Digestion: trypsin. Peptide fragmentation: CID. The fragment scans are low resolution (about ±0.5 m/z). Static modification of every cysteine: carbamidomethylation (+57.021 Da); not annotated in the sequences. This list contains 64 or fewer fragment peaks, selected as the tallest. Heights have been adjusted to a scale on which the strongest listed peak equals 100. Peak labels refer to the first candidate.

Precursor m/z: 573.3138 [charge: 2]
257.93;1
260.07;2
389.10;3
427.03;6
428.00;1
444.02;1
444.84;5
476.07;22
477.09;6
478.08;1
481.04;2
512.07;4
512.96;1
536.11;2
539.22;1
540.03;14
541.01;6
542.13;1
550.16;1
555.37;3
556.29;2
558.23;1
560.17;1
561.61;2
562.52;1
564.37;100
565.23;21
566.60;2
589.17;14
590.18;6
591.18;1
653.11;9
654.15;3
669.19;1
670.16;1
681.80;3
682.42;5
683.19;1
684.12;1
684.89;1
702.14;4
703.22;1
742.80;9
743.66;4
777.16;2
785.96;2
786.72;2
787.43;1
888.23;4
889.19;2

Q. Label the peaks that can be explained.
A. 260.07 (y2); 389.10 (y3); 427.03 (b3-NH3); 428.00 (b3-NH3 iso1); 444.84 (y7 2+); 476.07 (y4); 477.09 (y4 iso1); 540.03 (b4-NH3); 541.01 (b4-NH3 iso1); 564.37 (parent-H2O 2+); 589.17 (y5); 590.18 (y5 iso1); 653.11 (b5-NH3); 654.15 (b5-NH3 iso1); 702.14 (y6); 703.22 (y6 iso1); 888.23 (y7); 889.19 (y7 iso1)

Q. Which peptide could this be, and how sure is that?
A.
- QEWLLSELK (0.99)

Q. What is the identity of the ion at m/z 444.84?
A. The peak at m/z 444.84 belongs to y7 2+, i.e. the last 7 residues (WLLSELK), charge 2+.